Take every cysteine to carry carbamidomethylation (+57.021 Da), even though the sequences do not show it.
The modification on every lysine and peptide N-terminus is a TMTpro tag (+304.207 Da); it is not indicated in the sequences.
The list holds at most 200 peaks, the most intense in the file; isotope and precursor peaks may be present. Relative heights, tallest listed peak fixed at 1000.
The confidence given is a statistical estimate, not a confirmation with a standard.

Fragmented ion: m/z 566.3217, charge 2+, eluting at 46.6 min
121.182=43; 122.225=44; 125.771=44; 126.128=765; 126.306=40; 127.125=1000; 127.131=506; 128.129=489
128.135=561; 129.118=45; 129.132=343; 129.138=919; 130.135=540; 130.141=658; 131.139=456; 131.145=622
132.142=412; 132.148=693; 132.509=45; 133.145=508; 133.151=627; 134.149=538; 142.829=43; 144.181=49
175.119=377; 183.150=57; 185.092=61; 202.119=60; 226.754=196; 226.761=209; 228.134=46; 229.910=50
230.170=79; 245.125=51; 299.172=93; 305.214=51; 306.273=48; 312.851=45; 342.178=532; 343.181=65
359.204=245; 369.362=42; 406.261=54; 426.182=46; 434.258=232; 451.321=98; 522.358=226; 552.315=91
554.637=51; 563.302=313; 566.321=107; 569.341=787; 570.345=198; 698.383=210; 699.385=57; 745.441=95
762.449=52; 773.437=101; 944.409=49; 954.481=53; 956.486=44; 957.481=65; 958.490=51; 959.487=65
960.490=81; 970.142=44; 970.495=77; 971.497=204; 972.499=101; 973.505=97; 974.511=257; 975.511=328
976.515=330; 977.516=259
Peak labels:
- 175.119: y1 +R
- 359.204: y3 +PS
- 569.341: y5 +PL
- 698.383: y6 +E
- 434.258: b1 +E
- 563.302: b2 +E
- 773.437: b4 +PL
- 245.125: y2-NH3
- 342.178: y3-NH3
- 228.134: y4-NH3^2
- 552.315: y5-NH3
- 406.261: a1
- 745.441: a4
- 566.321: precursor^2
- 185.092: internal PS
- 305.214: whole tag
- 126.128: reporter ion
- 127.125: reporter ion
- 127.131: reporter ion
- 128.129: reporter ion
- 128.135: reporter ion
- 129.132: reporter ion
- 129.138: reporter ion
- 130.135: reporter ion
- 130.141: reporter ion
- 131.139: reporter ion
- 131.145: reporter ion
- 132.142: reporter ion
- 132.148: reporter ion
- 133.145: reporter ion
- 133.151: reporter ion
- 134.149: reporter ion
- 343.181: y3-NH3 isotope
- 570.345: y5 isotope
- 699.385: y6 isotope
What it could be:
- EEPLPSR (75%)

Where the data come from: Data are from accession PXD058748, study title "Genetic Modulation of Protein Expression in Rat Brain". The analysed material came from Rattus norvegicus. Recorded for this sample: material: whole brain. For digestion, trypsin was used. MS instrument: Orbitrap Fusion | fragmentation: HCD.